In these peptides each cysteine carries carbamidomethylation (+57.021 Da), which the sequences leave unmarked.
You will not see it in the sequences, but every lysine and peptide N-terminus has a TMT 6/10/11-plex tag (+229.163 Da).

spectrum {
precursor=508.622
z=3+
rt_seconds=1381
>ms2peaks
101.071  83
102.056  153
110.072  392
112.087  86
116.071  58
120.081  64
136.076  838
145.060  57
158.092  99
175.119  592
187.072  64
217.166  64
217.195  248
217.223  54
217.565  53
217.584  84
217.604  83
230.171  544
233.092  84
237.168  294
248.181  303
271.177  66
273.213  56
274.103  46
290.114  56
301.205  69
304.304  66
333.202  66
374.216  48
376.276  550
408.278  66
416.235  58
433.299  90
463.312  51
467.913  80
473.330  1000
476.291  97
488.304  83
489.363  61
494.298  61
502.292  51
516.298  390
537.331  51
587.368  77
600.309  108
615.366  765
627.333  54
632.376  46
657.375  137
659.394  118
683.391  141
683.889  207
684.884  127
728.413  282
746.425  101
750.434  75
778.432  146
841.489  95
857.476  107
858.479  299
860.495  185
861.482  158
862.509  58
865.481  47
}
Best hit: ASGAVYSGEPK
ID confidence: 99%
Modifications: only the fixed ones
Chemical formula: C62[13C]8H112N14[15N]2O21
Monoisotopic mass: 1522.8397 Da
Matched intensity: 53%
From protein: Sphingosine-1-phosphate lyase 1 (Sgpl1, Q8CHN6)
Protein positions: 145-155
Species: Rattus norvegicus
Neutral mass: 1522.844 Da
Fragment ions: 102.056 Imm-E, 136.076 Imm-Y, 145.060 internal SG, 187.072 internal GE, 230.171 cleaved tag, 237.168 y2²⁺, 273.213 a1, 274.103 internal SGE, 301.205 b1, 376.276 y1, 473.330 y2, 488.304 a4, 516.298 b4, 587.368 a5, 615.366 b5, 659.394 y4, 728.413 y5-H2O, 746.425 y5, 750.434 a6, 778.432 b6

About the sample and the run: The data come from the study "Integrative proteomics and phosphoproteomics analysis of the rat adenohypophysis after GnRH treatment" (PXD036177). This sample is of Rattus norvegicus origin. Experimental condition: material: adenohypophysis; multiplexed conditions: negative control and GnRH (gonadorelin) treated. Digestion enzyme: trypsin. MS/MS on Q Exactive HF, fragmentation by HCD.